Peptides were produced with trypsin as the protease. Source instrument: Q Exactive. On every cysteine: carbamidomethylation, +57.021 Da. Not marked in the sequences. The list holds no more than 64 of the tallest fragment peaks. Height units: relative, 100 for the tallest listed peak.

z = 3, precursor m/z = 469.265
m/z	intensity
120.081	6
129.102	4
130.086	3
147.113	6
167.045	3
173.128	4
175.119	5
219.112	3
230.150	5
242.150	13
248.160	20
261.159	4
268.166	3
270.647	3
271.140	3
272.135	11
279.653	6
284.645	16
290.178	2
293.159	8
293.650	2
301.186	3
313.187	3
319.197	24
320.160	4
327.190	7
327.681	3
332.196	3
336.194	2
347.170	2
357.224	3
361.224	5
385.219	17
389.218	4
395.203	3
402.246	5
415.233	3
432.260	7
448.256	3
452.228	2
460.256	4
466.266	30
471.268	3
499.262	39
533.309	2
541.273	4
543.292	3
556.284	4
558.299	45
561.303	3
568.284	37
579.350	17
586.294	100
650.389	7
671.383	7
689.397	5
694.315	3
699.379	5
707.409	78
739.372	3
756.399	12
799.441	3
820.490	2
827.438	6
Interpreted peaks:
m/z 147.113: y1 +K
m/z 248.160: y2 +T
m/z 319.197: y3 +A
m/z 466.266: y4 +F
m/z 579.350: y5 +L
m/z 290.178: y5^2+
m/z 650.389: y6 +A
m/z 707.409: y7 +G
m/z 820.490: y8 +L
m/z 272.135: b2 +RD
m/z 385.219: b3 +L
m/z 499.262: b4 +N
m/z 586.294: b5 +S
m/z 293.650: b5^2+
m/z 699.379: b6 +L
m/z 756.399: b7 +G
m/z 827.438: b8 +A
m/z 129.102: y1-18
m/z 130.086: y1-17
m/z 230.150: y2-18
m/z 301.186: y3-18
m/z 448.256: y4-18
m/z 689.397: y7-18
m/z 568.284: b5-18
m/z 284.645: b5-18^2+
m/z 739.372: b7-17
m/z 357.224: a3
m/z 471.268: a4
m/z 558.299: a5
m/z 671.383: a6
m/z 799.441: a8
m/z 219.112: FA internal
m/z 242.150: LGA internal
m/z 261.159: LF internal
m/z 320.160: FAT internal
m/z 332.196: ALF internal
m/z 389.218: GALF internal
m/z 120.081: F immonium
Candidates:
1. RDLNSLGALFATK 0.99
Modifications: none
Matched intensity: 85%
Cleavages seen: 11 of 12
Order not fixed by the main ion series: R1-D2